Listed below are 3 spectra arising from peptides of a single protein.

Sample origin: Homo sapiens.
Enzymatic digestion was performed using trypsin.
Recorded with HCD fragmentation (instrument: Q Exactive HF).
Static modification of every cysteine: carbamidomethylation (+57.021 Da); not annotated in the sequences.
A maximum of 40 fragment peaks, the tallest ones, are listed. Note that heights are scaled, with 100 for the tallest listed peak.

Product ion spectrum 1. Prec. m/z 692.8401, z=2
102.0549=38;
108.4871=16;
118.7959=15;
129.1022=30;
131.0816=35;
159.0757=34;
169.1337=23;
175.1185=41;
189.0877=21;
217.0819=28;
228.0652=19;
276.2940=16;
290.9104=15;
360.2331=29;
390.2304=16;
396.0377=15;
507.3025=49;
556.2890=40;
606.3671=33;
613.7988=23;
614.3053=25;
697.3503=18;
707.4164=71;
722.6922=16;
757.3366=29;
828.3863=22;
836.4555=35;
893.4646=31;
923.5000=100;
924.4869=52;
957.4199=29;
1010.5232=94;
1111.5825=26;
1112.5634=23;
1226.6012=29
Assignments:
* 175.1185 = y1
* 360.2331 = y3
* 507.3025 = y4
* 606.3671 = y5
* 707.4164 = y6
* 836.4555 = y7
* 923.5000 = y8
* 1010.5232 = y9
* 1111.5825 = y10
* 556.2890 = y10²⁺
* 1226.6012 = y11
* 613.7988 = y11²⁺
* 159.0757 = b2
* 131.0816 = a2
* 189.0877 = int. TS
* 217.0819 = int. DT
* 102.0549 = imm. E
* 614.3053 = y11²⁺ isotope
Rank 1: ASDTSSETVFGKR (confidence 0.99)

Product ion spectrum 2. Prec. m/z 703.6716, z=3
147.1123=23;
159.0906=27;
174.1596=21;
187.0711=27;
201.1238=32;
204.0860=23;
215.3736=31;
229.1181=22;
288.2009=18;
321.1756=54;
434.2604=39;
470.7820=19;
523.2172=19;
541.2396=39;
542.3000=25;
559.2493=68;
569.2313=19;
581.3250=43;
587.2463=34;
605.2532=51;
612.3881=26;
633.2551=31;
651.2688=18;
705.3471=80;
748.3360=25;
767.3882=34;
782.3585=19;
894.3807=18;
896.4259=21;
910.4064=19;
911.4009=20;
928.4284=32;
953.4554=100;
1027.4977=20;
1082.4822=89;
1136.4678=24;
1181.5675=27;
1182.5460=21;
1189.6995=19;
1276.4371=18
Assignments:
* 147.1123 = y1
* 321.1756 = y3
* 434.2604 = y4
* 581.3250 = y5
* 767.3882 = y7
* 896.4259 = y8
* 953.4554 = y9
* 1082.4822 = y10
* 1181.5675 = y11
* 928.4284 = b8
* 1027.4977 = b9
* 782.3585 = b7-NH3
* 910.4064 = b8-H2O
* 911.4009 = b8-NH3
* 187.0711 = int. GE
* 201.1238 = int. LS
* 229.1181 = int. EV
Rank 1: QKELENGEVEGEDAFLSSK (confidence 0.99)

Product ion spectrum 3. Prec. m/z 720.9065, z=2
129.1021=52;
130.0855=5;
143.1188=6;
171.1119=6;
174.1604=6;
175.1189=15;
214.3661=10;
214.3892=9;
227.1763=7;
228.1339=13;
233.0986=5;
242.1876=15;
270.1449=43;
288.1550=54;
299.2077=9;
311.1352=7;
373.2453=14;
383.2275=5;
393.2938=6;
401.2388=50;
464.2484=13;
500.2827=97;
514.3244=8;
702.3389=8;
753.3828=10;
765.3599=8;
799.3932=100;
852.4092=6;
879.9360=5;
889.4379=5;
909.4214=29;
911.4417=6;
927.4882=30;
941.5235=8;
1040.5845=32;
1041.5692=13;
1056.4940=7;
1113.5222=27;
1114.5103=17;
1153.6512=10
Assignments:
* 175.1189 = y1
* 500.2827 = y4
* 702.3389 = y6
* 799.3932 = y7
* 927.4882 = y8
* 464.2484 = y8²⁺
* 1153.6512 = y10
* 288.1550 = b3
* 401.2388 = b4
* 514.3244 = b5
* 941.5235 = b9
* 270.1449 = b3-H2O
* 383.2275 = b4-H2O
* 373.2453 = a4
* 227.1763 = int. II
* 242.1876 = int. IK
Rank 1: SSIIIKPSDPVER (confidence 0.99)

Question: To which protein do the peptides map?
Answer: Leucine zipper protein 1 (LUZP1, Q86V48).

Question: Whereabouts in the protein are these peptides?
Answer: QKELENGEVEGEDAFLSSK (350-368), ASDTSSETVFGKR (530-542), SSIIIKPSDPVER (877-889).

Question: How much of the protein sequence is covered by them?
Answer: Out of 1076 residues, 45; that is 4%.